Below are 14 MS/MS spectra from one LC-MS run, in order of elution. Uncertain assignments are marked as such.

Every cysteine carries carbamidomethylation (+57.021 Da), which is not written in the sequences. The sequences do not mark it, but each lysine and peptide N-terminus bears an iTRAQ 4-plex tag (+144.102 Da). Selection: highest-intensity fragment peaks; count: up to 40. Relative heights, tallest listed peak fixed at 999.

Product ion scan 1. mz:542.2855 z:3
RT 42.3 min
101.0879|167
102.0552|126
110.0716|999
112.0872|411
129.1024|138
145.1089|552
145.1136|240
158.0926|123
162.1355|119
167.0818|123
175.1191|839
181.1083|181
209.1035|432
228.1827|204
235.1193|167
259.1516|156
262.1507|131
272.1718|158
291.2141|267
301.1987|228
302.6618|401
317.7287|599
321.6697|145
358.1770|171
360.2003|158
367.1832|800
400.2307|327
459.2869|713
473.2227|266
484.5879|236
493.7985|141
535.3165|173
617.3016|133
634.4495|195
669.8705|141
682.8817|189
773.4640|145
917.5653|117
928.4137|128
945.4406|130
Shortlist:
  HASTS[Phospho]PADKAK (prob. 80%)
  HAS[Phospho]TSPADKAK (prob. 5%)
Too few site-determining ions to place the modification firmly.
Protein: E3 ubiquitin-protein ligase UBR4 (Ubr4, A2AN08)
Species: Mus musculus
Neutral mass: 1623.835 Da
Assignments for the leading candidate: {"110.07": "Imm-H", "459.29": "y6++", "317.73": "y3++", "145.11": "whole tag", "291.21": "y1", "634.45": "y3", "493.80": "y7-H3PO4++", "917.57": "y6"}

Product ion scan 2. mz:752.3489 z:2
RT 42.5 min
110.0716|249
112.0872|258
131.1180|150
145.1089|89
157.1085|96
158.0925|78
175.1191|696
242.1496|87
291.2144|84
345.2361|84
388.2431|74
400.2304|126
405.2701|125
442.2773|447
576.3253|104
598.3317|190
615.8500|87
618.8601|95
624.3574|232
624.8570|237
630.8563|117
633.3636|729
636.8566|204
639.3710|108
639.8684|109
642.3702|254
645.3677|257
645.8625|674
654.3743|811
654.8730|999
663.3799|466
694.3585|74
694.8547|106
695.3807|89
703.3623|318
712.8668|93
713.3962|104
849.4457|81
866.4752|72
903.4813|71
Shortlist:
  SRS[Phospho]RPSS[Phospho]PAVR (prob. 75%)
  S[Phospho]RSRPSS[Phospho]PAVR (prob. 10%)
Too few site-determining ions to place the modification firmly.
Protein: Zinc finger Ran-binding domain-containing protein 2 (Zranb2, Q9R020)
Species: Mus musculus
Neutral mass: 1502.683 Da
Assignments for the leading candidate: {"175.12": "y1", "442.28": "y4", "703.36": "p-H3PO4++", "112.09": "Imm-R-NH3", "598.33": "y6-H3PO4", "157.11": "y1-H2O", "145.11": "whole tag", "695.38": "y7-H3PO4", "158.09": "y1-NH3", "388.24": "b2"}

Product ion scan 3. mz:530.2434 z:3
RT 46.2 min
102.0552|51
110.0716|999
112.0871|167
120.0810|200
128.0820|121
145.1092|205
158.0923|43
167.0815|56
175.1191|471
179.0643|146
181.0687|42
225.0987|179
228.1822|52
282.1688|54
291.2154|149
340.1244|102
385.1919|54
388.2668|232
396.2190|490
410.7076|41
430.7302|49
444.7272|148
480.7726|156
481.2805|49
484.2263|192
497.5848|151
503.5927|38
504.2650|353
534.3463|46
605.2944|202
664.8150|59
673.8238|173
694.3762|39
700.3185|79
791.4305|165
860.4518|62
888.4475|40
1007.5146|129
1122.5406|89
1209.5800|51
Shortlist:
  HSDFS[Phospho]PCSKR (prob. 99%)
Precursor error: -1.6 ppm
Protein: Multiple myeloma tumor-associated protein 2 homolog (Mmtag2, Q99LX5)
Species: Mus musculus
Neutral mass: 1587.708 Da
Order not shown by the fragments: S2-D3, F4-S5, S8-K9
Assignments: {"110.07": "Imm-H", "396.22": "y5++", "175.12": "y1", "504.27": "y7-H3PO4++", "145.11": "whole tag", "605.29": "y9-H3PO4++", "120.08": "Imm-F", "484.23": "b3", "112.09": "Imm-R-NH3", "791.43": "y5", "497.58": "p-H3PO4+++", "1007.51": "y7-H3PO4", "1122.54": "y8-H3PO4", "700.32": "b5-H3PO4", "860.45": "y6-H3PO4", "282.17": "b1", "1209.58": "y9-H3PO4", "430.73": "y6-H3PO4++", "534.35": "y3", "158.09": "y1-NH3", "694.38": "y4"}

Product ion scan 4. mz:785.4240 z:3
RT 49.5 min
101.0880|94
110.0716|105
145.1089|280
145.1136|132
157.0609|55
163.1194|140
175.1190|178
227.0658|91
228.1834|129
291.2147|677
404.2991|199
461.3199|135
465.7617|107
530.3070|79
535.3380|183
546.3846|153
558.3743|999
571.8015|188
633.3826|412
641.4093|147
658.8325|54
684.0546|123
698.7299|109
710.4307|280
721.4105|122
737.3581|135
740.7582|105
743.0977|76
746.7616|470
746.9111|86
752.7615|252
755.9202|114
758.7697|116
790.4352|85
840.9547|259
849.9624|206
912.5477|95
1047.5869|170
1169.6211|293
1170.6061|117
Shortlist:
  TKDLGHNDKSST[Phospho]PGLK (prob. 90%)
  TKDLGHNDKSS[Phospho]TPGLK (prob. 5%)
Too few site-determining ions to place the modification firmly.
Precursor error: +0.5 ppm
Protein: Transducin-like enhancer protein 3 (Tle3, Q08122)
Species: Mus musculus
Neutral mass: 2353.250 Da
Order not shown by the fragments: T1-D3, L4-D8, S10-T12
Assignments for the leading candidate: {"558.37": "y4", "291.21": "y1", "633.38": "b3", "1169.62": "b8", "145.11": "whole tag", "752.76": "p-H3PO4+++", "849.96": "b12-H3PO4++", "404.30": "y2", "641.41": "y5-H3PO4", "461.32": "y3", "721.41": "b9++", "755.92": "b10-H2O++", "110.07": "Imm-H"}

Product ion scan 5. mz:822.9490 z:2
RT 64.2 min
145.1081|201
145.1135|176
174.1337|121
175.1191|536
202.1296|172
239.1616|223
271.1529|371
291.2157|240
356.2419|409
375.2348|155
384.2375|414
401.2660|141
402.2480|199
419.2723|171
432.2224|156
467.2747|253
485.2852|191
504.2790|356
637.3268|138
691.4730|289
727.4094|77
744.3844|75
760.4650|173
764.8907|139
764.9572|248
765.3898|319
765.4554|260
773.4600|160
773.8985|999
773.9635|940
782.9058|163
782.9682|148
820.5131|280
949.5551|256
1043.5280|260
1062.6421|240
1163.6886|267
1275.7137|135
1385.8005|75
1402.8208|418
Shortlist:
  GS[Phospho]LTLEEKQK (prob. 99%)
Precursor error: -1.6 ppm
Protein: SCY1-like protein 2 (Scyl2, Q8CFE4)
Species: Mus musculus
Neutral mass: 1643.883 Da
Order not shown by the fragments: S2-L3
Assignments: {"773.96": "p-H3PO4++", "384.24": "b3-H3PO4", "271.15": "b2-H3PO4", "691.47": "y3", "820.51": "y4", "1163.69": "y7", "949.56": "y5", "291.22": "y1", "1062.64": "y6", "145.11": "whole tag", "402.25": "y2-NH3", "485.29": "b4-H3PO4", "202.13": "b1", "419.27": "y2", "401.27": "y2-H2O", "174.13": "a1", "727.41": "b6-H3PO4"}

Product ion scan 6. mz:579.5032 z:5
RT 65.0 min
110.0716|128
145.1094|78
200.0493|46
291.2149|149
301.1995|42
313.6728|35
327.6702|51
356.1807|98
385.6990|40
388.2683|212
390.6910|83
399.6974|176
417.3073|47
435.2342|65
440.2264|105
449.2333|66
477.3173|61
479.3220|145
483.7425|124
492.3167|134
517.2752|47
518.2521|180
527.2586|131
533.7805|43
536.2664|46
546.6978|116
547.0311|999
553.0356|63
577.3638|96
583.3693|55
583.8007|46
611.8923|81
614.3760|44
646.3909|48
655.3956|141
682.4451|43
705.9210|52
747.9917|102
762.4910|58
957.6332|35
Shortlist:
  STPSHGSVSSLNSTGSLS[Phospho]PKHSVK (prob. 55%)
  STPSHGSVS[Phospho]SLNSTGSLSPKHSVK (prob. 15%)
  STPSHGS[Phospho]VSSLNSTGSLSPKHSVK (prob. 15%)
Too few site-determining ions to place the modification firmly.
Protein: Epidermal growth factor receptor substrate 15-like 1 (Eps15l1, Q60902)
Species: Mus musculus
Neutral mass: 2892.480 Da
Assignments for the leading candidate: {"399.70": "b7++", "291.21": "y1", "655.40": "y10-H3PO4++", "492.32": "y6++", "527.26": "b10-H2O++", "110.07": "Imm-H", "483.74": "b9-H2O++", "440.23": "b8-H2O++", "356.18": "b6++", "390.69": "b7-H2O++", "145.11": "whole tag", "449.23": "b8++", "477.32": "y3", "583.37": "y8-H3PO4++", "705.92": "y11-H3PO4++", "327.67": "b5++", "517.28": "b4", "536.27": "b10++", "583.80": "b11-H2O++", "614.38": "y4"}

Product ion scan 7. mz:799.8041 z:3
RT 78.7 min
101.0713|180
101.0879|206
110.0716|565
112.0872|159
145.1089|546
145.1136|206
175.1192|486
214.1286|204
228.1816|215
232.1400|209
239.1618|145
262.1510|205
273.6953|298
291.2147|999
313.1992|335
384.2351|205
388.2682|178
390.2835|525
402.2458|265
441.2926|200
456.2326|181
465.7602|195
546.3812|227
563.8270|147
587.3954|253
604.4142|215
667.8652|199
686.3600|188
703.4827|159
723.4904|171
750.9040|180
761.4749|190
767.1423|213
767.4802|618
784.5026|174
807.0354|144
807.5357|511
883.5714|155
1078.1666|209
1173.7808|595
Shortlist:
  S[Phospho]VASSQPAKPTKVTLVK (prob. 50%)
  SVAS[Phospho]SQPAKPTKVTLVK (prob. 30%)
  SVASS[Phospho]QPAKPTKVTLVK (prob. 15%)
Too few site-determining ions to place the modification firmly.
Protein: Tight junction protein 1 (Tjp1, P39447)
Species: Mus musculus
Neutral mass: 2396.390 Da
Assignments for the leading candidate: {"291.21": "y1", "1173.78": "y8", "145.11": "whole tag", "390.28": "y2", "807.54": "y11++", "313.20": "b2-H3PO4", "587.40": "y8++", "604.41": "y4", "767.14": "p-H3PO4+++", "384.24": "b3-H3PO4", "441.29": "int(PAK)", "686.36": "b6-H3PO4", "101.07": "Imm-Q", "784.50": "int(PTKVTL)", "723.49": "y9++", "703.48": "y5", "563.83": "b9-H3PO4++"}

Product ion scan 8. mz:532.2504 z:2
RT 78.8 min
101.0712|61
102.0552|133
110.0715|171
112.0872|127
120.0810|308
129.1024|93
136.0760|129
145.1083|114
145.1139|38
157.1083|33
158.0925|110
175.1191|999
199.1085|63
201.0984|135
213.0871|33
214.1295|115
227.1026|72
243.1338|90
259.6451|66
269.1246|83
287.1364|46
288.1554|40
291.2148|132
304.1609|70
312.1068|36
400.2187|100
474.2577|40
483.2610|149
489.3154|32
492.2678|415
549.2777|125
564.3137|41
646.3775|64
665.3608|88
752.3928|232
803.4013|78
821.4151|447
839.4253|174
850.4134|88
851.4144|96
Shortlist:
  S[Phospho]STFLER (prob. 99%)
Precursor error: -0.6 ppm
Protein: Electrogenic sodium bicarbonate cotransporter 1 (Slc4a4, O88343)
Species: Mus musculus
Neutral mass: 1062.486 Da
Order not shown by the fragments: F4-L5
Assignments: {"175.12": "y1", "120.08": "Imm-F", "752.39": "y6", "483.26": "p-H3PO4++", "102.06": "Imm-E", "112.09": "Imm-R-NH3", "549.28": "b4-H3PO4", "145.11": "whole tag", "158.09": "y1-NH3", "400.22": "y3-NH3", "243.13": "int(LE)", "665.36": "y5", "304.16": "y2", "287.14": "y2-NH3", "564.31": "y4", "312.11": "b1", "157.11": "y1-H2O"}

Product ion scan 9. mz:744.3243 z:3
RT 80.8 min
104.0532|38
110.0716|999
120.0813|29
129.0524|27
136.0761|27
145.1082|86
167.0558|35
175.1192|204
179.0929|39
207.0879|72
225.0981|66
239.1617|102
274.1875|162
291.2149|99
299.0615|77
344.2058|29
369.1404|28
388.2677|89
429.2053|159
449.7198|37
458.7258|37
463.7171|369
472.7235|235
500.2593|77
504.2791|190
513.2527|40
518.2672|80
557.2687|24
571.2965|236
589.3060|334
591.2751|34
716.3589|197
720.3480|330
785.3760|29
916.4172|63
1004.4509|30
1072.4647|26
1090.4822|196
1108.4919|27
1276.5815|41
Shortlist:
  AQSSAMHSVSSMS[Phospho]PDTEVR (prob. 95%)
Precursor error: -0.3 ppm
Protein: Tyrosine-protein phosphatase non-receptor type 1 (Ptpn1, P35821)
Species: Mus musculus
Neutral mass: 2229.951 Da
Order not shown by the fragments: A1-Q2, V9-S13, P14-D15, T16-E17
Assignments: {"110.07": "Imm-H", "463.72": "b8-H2O++", "589.31": "b5", "720.35": "b6", "571.30": "b5-H2O", "472.72": "b8++", "175.12": "y1", "716.36": "y6", "1090.48": "y10-H3PO4", "504.28": "y4", "274.19": "y2", "429.21": "b7++", "145.11": "whole tag", "518.27": "b4", "500.26": "b4-H2O", "207.09": "int(HS-H2O)", "225.10": "int(HS)", "916.42": "y8-H3PO4", "1276.58": "y12-H3PO4", "513.25": "b9-H2O++", "104.05": "Imm-M", "344.21": "b2", "785.38": "y7-H3PO4"}

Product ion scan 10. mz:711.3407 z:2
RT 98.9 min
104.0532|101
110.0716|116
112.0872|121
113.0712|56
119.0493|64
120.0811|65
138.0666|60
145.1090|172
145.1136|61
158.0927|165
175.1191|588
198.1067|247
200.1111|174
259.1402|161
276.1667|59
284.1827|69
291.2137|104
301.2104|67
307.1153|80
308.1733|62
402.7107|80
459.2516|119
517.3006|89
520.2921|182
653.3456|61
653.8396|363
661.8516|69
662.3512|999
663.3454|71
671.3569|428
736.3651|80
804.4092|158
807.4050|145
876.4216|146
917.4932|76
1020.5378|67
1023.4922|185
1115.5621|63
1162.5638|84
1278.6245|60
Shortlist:
  RFS[Phospho]ASELMTR (prob. 99%)
Precursor error: +0.9 ppm
Protein: Rho guanine nucleotide exchange factor 19 (Arhgef19, Q8BWA8)
Species: Mus musculus
Neutral mass: 1420.667 Da
Order not shown by the fragments: F2-S3, S5-E6, L7-M8
Assignments: {"662.35": "p-H3PO4++", "175.12": "y1", "1023.49": "y9-H3PO4", "520.29": "y4", "145.11": "whole tag", "158.09": "y1-NH3", "259.14": "y2-NH3", "804.41": "b6-H3PO4", "876.42": "y8-H3PO4", "807.41": "y7", "112.09": "Imm-R-NH3", "459.25": "b7-H3PO4++", "104.05": "Imm-M", "517.30": "b3-H3PO4", "402.71": "b6-H3PO4++", "736.37": "y6", "917.49": "b7-H3PO4", "301.21": "b1", "120.08": "Imm-F", "276.17": "y2"}

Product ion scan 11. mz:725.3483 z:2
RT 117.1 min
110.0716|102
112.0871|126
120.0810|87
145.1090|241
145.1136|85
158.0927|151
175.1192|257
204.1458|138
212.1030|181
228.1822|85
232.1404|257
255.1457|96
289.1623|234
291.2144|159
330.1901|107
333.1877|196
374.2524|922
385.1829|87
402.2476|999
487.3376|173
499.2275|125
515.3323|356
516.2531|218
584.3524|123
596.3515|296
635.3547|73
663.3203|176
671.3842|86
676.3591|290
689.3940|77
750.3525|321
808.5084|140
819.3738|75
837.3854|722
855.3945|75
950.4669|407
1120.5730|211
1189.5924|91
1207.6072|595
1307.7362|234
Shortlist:
  SGLLSSFGGS[Phospho]TGR (prob. 98%)
Precursor error: +2.6 ppm
Protein: 1-phosphatidylinositol 4,5-bisphosphate phosphodiesterase epsilon-1 (Plce1, Q8K4S1)
Species: Mus musculus
Neutral mass: 1448.682 Da
Order not shown by the fragments: F7-S10, T11-G12
Assignments: {"402.25": "b3", "374.25": "a3", "837.39": "y9-H3PO4", "950.47": "y10-H3PO4", "515.33": "b4", "750.35": "y8-H3PO4", "676.36": "p-H3PO4++", "232.14": "b1", "175.12": "y1", "145.11": "whole tag", "289.16": "b2", "516.25": "y6-H3PO4", "1120.57": "b11-H3PO4", "333.19": "y3", "663.32": "y7-H3PO4", "487.34": "a4", "158.09": "y1-NH3", "204.15": "a1", "112.09": "Imm-R-NH3", "584.35": "b5-H2O", "120.08": "Imm-F", "671.38": "b6-H2O", "689.39": "b6"}

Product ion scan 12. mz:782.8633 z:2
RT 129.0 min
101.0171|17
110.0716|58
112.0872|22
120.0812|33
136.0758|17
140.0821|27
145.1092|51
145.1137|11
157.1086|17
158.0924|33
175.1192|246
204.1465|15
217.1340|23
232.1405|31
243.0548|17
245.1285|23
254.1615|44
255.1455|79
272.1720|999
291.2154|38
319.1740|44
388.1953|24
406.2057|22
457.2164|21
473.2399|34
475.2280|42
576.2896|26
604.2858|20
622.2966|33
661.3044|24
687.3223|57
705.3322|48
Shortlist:
  SSSS[Phospho]FTPFIDPR (prob. 60%)
  SSSSFT[Phospho]PFIDPR (prob. 30%)
Too few site-determining ions to place the modification firmly.
Neutral mass: 1563.712 Da
Assignments for the leading candidate: {"272.17": "y2", "175.12": "y1", "255.15": "y2-NH3", "145.11": "whole tag", "319.17": "b2", "254.16": "y2-H2O", "475.23": "b4-H3PO4", "473.24": "int(PFID)", "158.09": "y1-NH3", "622.30": "b5-H3PO4", "120.08": "Imm-F", "232.14": "b1", "388.20": "b3-H2O", "217.13": "int(PF-CO)", "245.13": "int(PF)", "406.21": "b3", "112.09": "Imm-R-NH3", "157.11": "y1-H2O", "204.15": "a1"}

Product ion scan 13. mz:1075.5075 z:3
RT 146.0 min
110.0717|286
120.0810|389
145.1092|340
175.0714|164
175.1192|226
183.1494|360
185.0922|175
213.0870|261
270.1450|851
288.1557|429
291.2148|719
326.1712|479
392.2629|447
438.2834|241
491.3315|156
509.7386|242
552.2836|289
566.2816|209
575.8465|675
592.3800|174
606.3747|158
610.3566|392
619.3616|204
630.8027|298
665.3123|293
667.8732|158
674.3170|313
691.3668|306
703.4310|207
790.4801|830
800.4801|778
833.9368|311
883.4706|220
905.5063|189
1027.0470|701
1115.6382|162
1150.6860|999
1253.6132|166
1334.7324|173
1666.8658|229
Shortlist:
  RQFDEES[Phospho]LESFSSMPDPIDPTTVTK (prob. 99%)
Precursor error: +4.1 ppm
Protein: Pericentriolar material 1 protein (Pcm1, Q9R0L6)
Species: Mus musculus
Neutral mass: 3223.501 Da
Order not shown by the fragments: R1-D4, E5-D16, P17-I18, P20-T21
Assignments: {"790.48": "y6", "291.21": "y1", "326.17": "int(DPI)", "392.26": "y2", "120.08": "Imm-F", "145.11": "whole tag", "674.32": "b10-H3PO4++", "691.37": "b4", "630.80": "b9-H3PO4++", "509.74": "b7-H3PO4++", "566.28": "b8-H3PO4++", "905.51": "y7", "592.38": "y4", "1115.64": "y9", "491.33": "y3"}

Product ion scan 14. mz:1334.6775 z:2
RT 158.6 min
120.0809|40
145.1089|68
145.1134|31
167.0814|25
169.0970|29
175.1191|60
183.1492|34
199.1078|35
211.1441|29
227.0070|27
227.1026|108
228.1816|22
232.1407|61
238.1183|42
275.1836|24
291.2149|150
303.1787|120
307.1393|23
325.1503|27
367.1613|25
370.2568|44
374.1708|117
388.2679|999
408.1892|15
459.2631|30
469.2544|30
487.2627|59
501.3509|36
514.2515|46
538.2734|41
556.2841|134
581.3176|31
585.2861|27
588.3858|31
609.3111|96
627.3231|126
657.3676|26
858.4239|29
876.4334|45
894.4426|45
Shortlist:
  SAPSS[Phospho]APSTPLSTDAPEFLSIPK (prob. 35%)
  SAPSSAPST[Phospho]PLSTDAPEFLSIPK (prob. 20%)
  SAPSSAPSTPLS[Phospho]TDAPEFLSIPK (prob. 10%)
  SAPSSAPSTPLST[Phospho]DAPEFLSIPK (prob. 10%)
Too few site-determining ions to place the modification firmly.
Neutral mass: 2667.340 Da
Assignments for the leading candidate: {"388.27": "y2", "291.21": "y1", "556.28": "b5-H3PO4", "627.32": "b6-H3PO4", "303.18": "b2", "374.17": "int(PEF)", "227.10": "int(PE)", "145.11": "whole tag", "232.14": "b1", "487.26": "b4", "514.25": "int(PLSTD)", "370.26": "y2-H2O", "120.08": "Imm-F", "501.35": "y3", "199.11": "int(TP)", "183.15": "int(PL-CO)", "588.39": "y4", "469.25": "b4-H2O", "169.10": "int(AP)", "211.14": "int(PL)", "585.29": "int(PLSTDA)", "275.18": "a2"}

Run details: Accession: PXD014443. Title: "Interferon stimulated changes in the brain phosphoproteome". Species: Mus musculus. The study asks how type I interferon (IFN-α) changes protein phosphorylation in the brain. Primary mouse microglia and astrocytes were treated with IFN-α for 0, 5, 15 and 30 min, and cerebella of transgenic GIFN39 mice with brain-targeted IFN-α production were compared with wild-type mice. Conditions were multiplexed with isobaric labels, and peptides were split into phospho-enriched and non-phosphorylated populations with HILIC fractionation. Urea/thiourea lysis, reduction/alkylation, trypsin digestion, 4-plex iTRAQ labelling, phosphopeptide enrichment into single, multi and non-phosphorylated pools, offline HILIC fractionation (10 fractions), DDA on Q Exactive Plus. The sample: material: primary astrocytes; extract: singly phosphorylated peptides; fraction: 2. For digestion, trypsin was used.